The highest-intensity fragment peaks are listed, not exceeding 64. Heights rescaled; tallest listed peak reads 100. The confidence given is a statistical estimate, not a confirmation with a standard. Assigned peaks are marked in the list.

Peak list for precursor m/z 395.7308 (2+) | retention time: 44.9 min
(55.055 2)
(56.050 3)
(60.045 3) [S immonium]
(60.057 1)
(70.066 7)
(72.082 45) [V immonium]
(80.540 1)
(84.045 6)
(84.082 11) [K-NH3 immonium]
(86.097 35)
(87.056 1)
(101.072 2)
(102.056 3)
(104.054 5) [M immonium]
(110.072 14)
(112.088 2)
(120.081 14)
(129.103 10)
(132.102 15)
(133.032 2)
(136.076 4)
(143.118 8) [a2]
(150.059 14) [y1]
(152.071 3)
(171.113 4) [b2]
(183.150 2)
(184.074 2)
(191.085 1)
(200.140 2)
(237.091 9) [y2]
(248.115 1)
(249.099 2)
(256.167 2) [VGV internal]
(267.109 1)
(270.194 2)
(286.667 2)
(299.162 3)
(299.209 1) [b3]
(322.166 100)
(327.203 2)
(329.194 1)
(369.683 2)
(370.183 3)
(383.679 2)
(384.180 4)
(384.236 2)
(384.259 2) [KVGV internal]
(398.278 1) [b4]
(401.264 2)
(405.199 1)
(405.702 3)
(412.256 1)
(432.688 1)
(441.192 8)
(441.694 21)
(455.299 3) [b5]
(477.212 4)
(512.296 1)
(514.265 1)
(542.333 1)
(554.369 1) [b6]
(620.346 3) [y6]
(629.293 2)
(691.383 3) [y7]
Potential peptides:
* VAKVGVSM	0.99
Modified residues: none; Calculated monoisotopic mass: 789.4419 Da; Precursor error: +6.6 ppm; Intensity explained: 27%; Cleavages seen: 7 of 7; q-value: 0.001; From protein: Transmembrane protein 14C (TMEM14C, Q9P0S9); Taxon: Homo sapiens; Measured neutral mass: 789.447 Da; Residues the ladder does not order: none

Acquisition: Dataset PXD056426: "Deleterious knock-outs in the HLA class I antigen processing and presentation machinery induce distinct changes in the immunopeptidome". Taxonomy: Homo sapiens. Experimental condition: strain: HAP1; material: cultured cells; extract: HLA class I immunopeptides (W6/32 immunoprecipitation). No protease step here; the peptides were measured undigested. Mass spectrometer Q Exactive HF, fragmentation HCD.